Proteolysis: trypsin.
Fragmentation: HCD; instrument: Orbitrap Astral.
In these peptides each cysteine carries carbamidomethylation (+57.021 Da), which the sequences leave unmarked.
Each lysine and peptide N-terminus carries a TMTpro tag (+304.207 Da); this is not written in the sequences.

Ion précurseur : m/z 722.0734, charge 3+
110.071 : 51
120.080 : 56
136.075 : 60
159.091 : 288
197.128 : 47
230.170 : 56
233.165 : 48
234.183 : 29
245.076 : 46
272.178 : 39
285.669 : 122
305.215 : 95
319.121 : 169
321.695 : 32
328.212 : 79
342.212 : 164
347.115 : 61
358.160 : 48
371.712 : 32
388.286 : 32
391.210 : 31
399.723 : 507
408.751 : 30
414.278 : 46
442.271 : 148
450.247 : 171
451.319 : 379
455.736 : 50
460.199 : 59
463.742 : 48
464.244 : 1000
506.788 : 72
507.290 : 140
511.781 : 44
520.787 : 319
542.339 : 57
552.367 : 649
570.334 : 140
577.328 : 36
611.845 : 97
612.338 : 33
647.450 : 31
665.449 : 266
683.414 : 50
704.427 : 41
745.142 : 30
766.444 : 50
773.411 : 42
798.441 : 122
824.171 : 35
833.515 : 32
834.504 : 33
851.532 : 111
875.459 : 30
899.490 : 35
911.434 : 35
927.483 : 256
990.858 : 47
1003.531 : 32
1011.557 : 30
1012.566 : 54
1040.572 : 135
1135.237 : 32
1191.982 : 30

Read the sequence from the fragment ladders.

Charge 3+ and m/z 722.0734 put the neutral mass of the precursor at 2163.198 Da.

y series, read from the C-terminus, starting from water plus a proton (19.018):
y1 451.319: +432.301 = K(+304.21)
y2 552.367: +101.048 = T
y3 665.449: +113.082 = L/I
y4 851.532: +186.083 = W
y5 1011.557: +160.025 = C(+57.02)
MH+ minus the last y ion: 1152.65 = an unresolved gap

b series, reading in from the N-terminus, initial value a proton (1.007):
b1 442.271: +441.264 = H with the terminal +304.21
b2 570.334: +128.063 = Q
b3 683.414: +113.080 = L/I
b4 798.441: +115.027 = D
b5 927.483: +129.042 = E
b6 1040.572: +113.089 = L/I

Given the precursor mass, the b ion at 1040.572 and the y ion at 1011.557 break bonds that are 113.08 apart: L/I

The match is the peptide HQLDEIICWLTK. Its calculated mass is 2163.201 Da. Note that the steps do not separate L from I.

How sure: almost certain
Labelled peaks:
110.071	imm H
159.091	imm W
245.076	internal DE
285.669	b2^2+
305.215	tag ion
319.121	internal CW-CO
342.212	b3^2+
347.115	internal CW
358.160	internal LDE
391.210	b4-NH3^2+
399.723	b4^2+
414.278	a1
442.271	b1
451.319	y1
455.736	b5-NH3^2+
460.199	internal ICW
464.244	b5^2+
511.781	b6-H2O^2+
520.787	b6^2+
542.339	a2
552.367	y2
570.334	b2
577.328	b7^2+
647.450	y3-H2O
665.449	y3
683.414	b3
798.441	b4
833.515	y4-H2O
834.504	y4-NH3
851.532	y4
899.490	a5
927.483	b5
1011.557	y5
1012.566	a6
1040.572	b6